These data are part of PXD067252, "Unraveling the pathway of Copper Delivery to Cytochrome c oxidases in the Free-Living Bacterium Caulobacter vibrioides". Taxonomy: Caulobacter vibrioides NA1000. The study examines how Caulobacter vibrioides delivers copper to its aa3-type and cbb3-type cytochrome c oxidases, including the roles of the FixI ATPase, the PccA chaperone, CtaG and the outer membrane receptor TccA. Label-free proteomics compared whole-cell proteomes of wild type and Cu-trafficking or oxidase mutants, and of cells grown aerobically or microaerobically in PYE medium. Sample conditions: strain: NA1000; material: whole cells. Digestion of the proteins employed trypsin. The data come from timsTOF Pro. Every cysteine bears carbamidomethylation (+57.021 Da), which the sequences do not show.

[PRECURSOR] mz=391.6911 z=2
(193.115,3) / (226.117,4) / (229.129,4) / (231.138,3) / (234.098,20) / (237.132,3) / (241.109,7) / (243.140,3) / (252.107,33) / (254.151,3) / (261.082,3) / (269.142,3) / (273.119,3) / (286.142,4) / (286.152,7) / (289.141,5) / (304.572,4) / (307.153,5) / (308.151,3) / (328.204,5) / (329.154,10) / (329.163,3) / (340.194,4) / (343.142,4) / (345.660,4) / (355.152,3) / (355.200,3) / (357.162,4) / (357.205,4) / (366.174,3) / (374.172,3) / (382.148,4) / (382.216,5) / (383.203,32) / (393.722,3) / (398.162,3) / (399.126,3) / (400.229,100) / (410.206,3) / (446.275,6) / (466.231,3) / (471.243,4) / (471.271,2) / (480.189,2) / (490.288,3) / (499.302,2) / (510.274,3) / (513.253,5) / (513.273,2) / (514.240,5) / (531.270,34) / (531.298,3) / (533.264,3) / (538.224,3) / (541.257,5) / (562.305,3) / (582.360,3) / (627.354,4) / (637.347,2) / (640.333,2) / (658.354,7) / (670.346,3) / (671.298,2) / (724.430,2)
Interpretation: GGHMPGAR
Confidence in the match: 0.85
Mods: none
Calculated monoisotopic mass: 781.3653 Da
Precursor mass error: +2.9 ppm
Bond coverage: 2 of 7
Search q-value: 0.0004
Protein: 3-mercaptopyruvate sulfurtransferase (CCNA_01492, A0A0H3C879)
Ion assignments: 400.229: y4, 531.270: y5 +M, 252.107: b3 +GGH, 229.129: y2-NH3, 286.152: y3-NH3, 383.203: y4-NH3, 514.240: y5-NH3, 234.098: b3-H2O, 226.117: PGA internal, 357.162: MPGA internal